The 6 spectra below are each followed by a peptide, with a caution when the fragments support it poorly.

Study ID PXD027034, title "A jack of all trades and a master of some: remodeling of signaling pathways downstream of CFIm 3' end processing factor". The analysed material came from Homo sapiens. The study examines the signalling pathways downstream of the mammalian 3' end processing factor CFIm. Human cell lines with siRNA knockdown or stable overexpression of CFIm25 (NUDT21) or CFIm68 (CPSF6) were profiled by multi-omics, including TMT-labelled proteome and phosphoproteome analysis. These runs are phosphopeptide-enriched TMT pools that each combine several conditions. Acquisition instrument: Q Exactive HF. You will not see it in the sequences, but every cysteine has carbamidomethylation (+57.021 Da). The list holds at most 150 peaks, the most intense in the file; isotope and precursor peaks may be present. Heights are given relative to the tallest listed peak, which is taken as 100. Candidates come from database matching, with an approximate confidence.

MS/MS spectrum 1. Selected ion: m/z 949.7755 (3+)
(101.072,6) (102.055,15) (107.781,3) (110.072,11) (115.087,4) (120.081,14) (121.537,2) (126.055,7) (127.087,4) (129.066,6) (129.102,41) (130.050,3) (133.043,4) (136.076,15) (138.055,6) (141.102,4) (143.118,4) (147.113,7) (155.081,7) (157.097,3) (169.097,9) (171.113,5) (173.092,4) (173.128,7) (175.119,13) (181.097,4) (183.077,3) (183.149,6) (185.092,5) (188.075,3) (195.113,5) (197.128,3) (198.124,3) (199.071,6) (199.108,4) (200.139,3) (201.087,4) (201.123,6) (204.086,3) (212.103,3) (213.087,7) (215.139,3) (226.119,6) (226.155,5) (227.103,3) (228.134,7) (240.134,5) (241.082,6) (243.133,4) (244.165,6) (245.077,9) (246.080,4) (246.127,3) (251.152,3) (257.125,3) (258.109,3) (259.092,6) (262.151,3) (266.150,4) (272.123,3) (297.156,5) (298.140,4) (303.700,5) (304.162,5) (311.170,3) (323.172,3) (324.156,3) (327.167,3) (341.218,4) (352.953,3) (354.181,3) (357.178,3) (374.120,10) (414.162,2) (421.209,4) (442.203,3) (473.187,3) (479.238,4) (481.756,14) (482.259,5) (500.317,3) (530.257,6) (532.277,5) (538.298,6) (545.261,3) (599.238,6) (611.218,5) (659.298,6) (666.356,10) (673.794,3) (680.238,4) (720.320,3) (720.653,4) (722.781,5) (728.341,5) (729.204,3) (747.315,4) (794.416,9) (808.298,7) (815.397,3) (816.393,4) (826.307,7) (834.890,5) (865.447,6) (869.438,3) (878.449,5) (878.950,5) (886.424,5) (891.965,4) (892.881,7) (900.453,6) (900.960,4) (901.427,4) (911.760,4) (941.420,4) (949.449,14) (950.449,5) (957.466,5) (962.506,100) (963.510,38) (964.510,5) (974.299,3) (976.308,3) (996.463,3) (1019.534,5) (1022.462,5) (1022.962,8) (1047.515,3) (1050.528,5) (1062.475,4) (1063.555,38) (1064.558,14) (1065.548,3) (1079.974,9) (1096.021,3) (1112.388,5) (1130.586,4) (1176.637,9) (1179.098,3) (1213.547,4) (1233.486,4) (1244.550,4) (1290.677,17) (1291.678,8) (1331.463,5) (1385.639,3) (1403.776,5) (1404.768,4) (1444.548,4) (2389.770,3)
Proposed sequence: RSS[Phospho]EASQCSGGSGLLNLTPAQQYSLR
Conf.: 50%
Other contenders: RS[Phospho]SEASQCSGGSGLLNLTPAQQYSLR - 50%
Too few site-determining ions to place the modification firmly.
Fragment ions (first sequence): y(8) (962.506), y(9) (1063.555), y(8) isotope (963.510), y(11) (1290.677), immonium E (102.055), immonium Y (136.076), y(9) isotope (1064.558), y(8)(2+) (481.756), y(1) (175.119), y(5) (666.356), int PA (169.097), y(6) (794.416), y(10) (1176.637), y(11) isotope (1291.678), b(7) (826.307), int LN (228.134), b(17)(2+) (892.881), b(7)-18 (808.298), int SL-28 (173.128), int SL (201.123), y(4) (538.298), immonium Q (101.072), y(7) (865.447), y(8)(2+) isotope (482.259), y(8) 2nd isotope (964.510), b(13) (1331.463), b(7)-98 (728.341), b(5) (611.218), b(14)(2+) (722.781), int GL (171.113), int PAQ (297.156), y(12) (1403.776), b(10)-18 (1112.388), y(9)(2+) (532.277), int GL-28 (143.118), int LLN (341.218), int EA (201.087), b(14) (1444.548), b(6)-18 (680.238), int TP (199.108), immonium C(cam) (133.043), y(12) isotope (1404.768), int PA-28 (141.102), int TP-18 (181.097), int EA-28 (173.092), b(13)-98 (1233.486), y(9) 2nd isotope (1065.548), b(5)-98(2+) (257.125), int LT-18 (197.128), b(4)-98 (442.203), b(14)-98(2+) (673.794), int EA-18 (183.077), int LT (215.139), int LN-28 (200.139)

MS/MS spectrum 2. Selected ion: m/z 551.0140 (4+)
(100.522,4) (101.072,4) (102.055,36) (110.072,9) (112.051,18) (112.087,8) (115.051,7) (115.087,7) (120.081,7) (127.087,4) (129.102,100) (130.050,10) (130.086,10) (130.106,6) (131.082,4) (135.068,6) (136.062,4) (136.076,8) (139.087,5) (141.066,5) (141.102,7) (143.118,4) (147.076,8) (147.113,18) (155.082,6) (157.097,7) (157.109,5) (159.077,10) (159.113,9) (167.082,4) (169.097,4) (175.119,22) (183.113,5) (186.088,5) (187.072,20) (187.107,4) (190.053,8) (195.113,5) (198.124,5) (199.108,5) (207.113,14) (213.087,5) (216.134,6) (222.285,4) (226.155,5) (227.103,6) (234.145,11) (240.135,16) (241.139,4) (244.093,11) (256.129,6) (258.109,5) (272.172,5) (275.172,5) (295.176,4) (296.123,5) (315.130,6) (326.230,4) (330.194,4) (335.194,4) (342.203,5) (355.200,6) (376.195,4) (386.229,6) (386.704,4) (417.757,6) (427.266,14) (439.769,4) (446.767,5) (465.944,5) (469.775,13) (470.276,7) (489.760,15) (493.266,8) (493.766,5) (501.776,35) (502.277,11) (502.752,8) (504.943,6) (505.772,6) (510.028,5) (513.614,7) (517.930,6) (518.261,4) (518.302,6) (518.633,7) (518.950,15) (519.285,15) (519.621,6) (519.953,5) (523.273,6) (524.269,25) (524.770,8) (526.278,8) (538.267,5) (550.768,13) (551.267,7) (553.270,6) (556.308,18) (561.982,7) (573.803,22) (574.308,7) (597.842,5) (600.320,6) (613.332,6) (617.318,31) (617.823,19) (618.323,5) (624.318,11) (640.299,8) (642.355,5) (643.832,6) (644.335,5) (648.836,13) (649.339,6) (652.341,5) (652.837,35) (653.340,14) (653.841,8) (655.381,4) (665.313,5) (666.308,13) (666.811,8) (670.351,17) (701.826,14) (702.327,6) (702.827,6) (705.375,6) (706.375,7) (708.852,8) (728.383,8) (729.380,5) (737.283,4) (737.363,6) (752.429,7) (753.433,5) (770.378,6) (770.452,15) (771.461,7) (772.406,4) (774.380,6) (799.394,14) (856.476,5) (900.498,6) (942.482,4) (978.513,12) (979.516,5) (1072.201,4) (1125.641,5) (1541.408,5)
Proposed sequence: KLGAGEGGEASVS[Phospho]PEKTSTTSK
Conf.: 98%
Other contenders: none found
Fragment ions: y(1)-18 (129.102), immonium E (102.055), y(13)-98(2+) (652.837), y(12)-98(2+) (617.318), y(10)-98(2+) (524.269), y(11)-98(2+) (573.803), y(12)-98(2+) isotope (617.823), y(1) (147.113), b(6) (556.308), b(8) (670.351), y(9)(2+) (489.760), y(13)-98(2+) isotope (653.340), b(9) (799.394), b(5) (427.266), y(13)(2+) (701.826), y(12)(2+) (666.308), y(9) (978.513), y(2) (234.145), int GEG (244.093), y(6) (624.318), y(1)-17 (130.086), y(10)-98(2+) isotope (524.770), y(12)(2+) isotope (666.811), y(13)-98(2+) 2nd isotope (653.841), y(11)-98(2+) isotope (574.308), b(3)-18(2+) (141.102), y(5) (523.273), y(13)(2+) isotope (702.327), b(7) (613.332), y(1)-18 isotope (130.106), y(2)-18 (216.134), int GAGE (315.130), int PEK (355.200), y(13)(2+) 2nd isotope (702.827), y(16)-98(2+) (774.380), y(12)-98(2+) 2nd isotope (618.323), y(9) isotope (979.516), b(8)-18 (652.341), int GAG (186.088), int AGE (258.109), a(8) (642.355), y(3) (335.194)

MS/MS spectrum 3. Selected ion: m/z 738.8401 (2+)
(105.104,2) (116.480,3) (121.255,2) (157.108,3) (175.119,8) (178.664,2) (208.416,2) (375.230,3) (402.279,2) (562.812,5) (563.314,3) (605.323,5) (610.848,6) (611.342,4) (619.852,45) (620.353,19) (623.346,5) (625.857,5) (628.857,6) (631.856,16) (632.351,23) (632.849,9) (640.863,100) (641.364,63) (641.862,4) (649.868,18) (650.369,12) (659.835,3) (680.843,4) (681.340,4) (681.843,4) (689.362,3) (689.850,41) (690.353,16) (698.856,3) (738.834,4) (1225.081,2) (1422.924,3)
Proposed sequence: not identified

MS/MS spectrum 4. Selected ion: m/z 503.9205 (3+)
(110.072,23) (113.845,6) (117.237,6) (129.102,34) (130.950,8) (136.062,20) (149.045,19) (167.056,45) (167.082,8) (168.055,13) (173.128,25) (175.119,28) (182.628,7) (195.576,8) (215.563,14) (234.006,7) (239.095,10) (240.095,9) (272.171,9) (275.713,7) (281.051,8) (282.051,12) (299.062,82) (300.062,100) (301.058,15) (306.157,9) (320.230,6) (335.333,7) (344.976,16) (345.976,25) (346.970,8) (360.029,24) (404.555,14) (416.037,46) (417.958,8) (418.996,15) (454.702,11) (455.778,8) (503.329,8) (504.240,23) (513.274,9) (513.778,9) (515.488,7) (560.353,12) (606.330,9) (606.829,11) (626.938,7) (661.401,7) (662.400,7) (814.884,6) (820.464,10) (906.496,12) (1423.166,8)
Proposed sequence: no confident match

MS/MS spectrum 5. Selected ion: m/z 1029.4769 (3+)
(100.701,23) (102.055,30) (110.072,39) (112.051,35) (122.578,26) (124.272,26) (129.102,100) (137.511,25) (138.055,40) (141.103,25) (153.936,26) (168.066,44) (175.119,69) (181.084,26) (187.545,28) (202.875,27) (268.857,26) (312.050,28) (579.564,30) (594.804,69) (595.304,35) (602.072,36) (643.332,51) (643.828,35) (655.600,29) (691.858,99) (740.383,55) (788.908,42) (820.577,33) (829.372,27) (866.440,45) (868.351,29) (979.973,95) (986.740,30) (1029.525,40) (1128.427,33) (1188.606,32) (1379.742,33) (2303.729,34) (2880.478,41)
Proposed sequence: unknown

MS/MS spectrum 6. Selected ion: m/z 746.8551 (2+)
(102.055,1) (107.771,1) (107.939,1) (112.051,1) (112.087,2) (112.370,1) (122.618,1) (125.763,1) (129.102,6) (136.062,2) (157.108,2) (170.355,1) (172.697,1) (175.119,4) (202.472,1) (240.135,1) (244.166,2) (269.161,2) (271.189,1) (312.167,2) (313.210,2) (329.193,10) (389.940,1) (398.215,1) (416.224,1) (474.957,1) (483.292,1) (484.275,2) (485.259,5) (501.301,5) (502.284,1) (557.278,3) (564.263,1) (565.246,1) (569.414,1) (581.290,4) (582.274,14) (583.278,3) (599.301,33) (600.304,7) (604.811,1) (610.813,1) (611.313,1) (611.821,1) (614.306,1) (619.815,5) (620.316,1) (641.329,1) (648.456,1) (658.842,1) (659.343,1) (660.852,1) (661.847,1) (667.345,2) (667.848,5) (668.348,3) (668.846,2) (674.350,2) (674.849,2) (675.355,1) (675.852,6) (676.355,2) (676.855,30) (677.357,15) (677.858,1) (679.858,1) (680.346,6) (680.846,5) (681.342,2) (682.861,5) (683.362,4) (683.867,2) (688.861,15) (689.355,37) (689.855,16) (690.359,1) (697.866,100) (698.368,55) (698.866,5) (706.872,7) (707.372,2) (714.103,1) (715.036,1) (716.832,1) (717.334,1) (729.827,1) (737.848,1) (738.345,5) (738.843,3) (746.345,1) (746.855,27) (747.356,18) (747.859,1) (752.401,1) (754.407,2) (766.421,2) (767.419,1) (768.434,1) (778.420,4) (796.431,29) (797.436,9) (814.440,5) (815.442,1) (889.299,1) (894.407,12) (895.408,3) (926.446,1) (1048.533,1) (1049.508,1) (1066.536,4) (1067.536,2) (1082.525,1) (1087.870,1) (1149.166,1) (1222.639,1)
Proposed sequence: RRGNDPLTSS[Phospho]PGR
Conf.: 75%
Other contenders: RRGNDPLTS[Phospho]SPGR - 20%; RRGNDPLT[Phospho]SSPGR - 5%
Too few site-determining ions to place the modification firmly.
Fragment ions (first sequence): prec-98(2+) (697.866), prec-98(2+) isotope (698.368), b(5) (599.301), y(8)-98 (796.431), prec(2+) (746.855), prec(2+) isotope (747.356), b(5)-17 (582.274), y(8) (894.407), y(3) (329.193), y(8)-98 isotope (797.436), b(5) isotope (600.304), prec-17(2+) (738.345), y(12)-98(2+) (619.815), prec-98(2+) 2nd isotope (698.866), b(5)-18 (581.290), b(10)-98 (1066.536), y(1) (175.119), y(8) isotope (895.408), prec-17(2+) isotope (738.843), b(5)-17 isotope (583.278), b(10)-98 isotope (1067.536), immonium R-17 (112.087), y(1)-18 (157.108), b(4) (484.275), y(3)-17 (312.167), b(2) (313.210), y(12)-98(2+) isotope (620.316), prec-18(2+) (737.848), b(12)-98(2+) (610.813), b(12)-98(2+) isotope (611.313), b(12)-98(2+) 2nd isotope (611.821), y(11)-98 (1082.525), y(4)-98 (398.215), prec(2+) 2nd isotope (747.859)